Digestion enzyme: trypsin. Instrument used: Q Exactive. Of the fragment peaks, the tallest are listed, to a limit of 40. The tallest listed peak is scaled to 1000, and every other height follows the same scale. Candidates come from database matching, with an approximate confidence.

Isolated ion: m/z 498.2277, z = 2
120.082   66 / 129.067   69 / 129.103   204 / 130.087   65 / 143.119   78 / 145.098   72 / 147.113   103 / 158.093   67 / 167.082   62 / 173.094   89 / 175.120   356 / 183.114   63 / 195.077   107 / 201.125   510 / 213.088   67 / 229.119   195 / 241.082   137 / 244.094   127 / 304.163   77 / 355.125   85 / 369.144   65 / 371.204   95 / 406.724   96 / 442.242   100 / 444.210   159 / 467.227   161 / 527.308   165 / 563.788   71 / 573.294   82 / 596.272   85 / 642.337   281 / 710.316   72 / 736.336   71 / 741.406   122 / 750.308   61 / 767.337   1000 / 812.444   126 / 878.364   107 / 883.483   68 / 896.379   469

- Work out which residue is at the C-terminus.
  Arginine (R).

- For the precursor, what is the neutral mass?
  994.441 Da = 2 × (m/z − 1.00728).

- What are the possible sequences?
  VEGNEYER (prob. 0.99)

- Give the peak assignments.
  767.337,y6
201.125,a2
896.379,y7
175.120,y1
229.119,b2
467.227,y3
244.094,int. NE
878.364,y7-H2O
596.272,y4
304.163,y2
710.316,y5
158.093,y1-NH3
750.308,y6-NH3

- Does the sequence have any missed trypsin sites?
  None present.

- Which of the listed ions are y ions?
  y1, y2, y3, y4, y5, y6 and y7.

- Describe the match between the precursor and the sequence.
  The deviation from the calculated m/z of 498.2251 is +5.3 ppm.

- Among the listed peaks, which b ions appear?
  b2.